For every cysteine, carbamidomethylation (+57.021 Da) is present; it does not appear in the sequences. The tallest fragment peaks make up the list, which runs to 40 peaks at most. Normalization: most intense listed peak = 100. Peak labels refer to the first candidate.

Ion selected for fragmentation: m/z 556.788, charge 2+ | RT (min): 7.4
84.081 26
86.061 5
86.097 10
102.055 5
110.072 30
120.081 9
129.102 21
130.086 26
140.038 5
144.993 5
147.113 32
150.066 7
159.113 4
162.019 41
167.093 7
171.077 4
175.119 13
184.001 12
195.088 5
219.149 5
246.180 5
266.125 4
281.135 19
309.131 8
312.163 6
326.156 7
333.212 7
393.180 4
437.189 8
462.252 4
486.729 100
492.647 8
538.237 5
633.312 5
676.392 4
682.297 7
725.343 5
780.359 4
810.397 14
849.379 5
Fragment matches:
y1	147.113
y2	246.180
y3	333.212
y4	462.252
y6	676.392
b4	309.131
b5	437.189
b6	538.237
b8	780.359
y1-H2O	129.102
y1-NH3	130.086
b7-H2O	633.312
b9-H2O	849.379
a4	281.135
K-NH3 immonium	84.081
L/I immonium	86.097
E immonium	102.055
H immonium	110.072
Peptide: GGGHQTLESVK, probability 0.99
Modifications: none | Intensity explained: 44% | Bonds covered: 7 of 10 | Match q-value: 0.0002 | Taxon: Homo sapiens | Observed mass: 1111.561 Da

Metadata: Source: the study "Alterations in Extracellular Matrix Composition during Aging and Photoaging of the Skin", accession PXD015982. Sampled organism(s): Homo sapiens. The study examines how intrinsic aging and photoaging change the proteomic composition of the human dermal extracellular matrix. Skin from six donors in two groups (likely young and aged) was sampled at the hip, the inner arm (sun-protected) and the forearm (sun-exposed). Each sample was split into sequential cellular, soluble ECM and insoluble ECM fractions, which were analysed separately. The sample: material: skin, hip. Peptides were generated by digestion with trypsin. Acquired on LTQ Orbitrap Velos.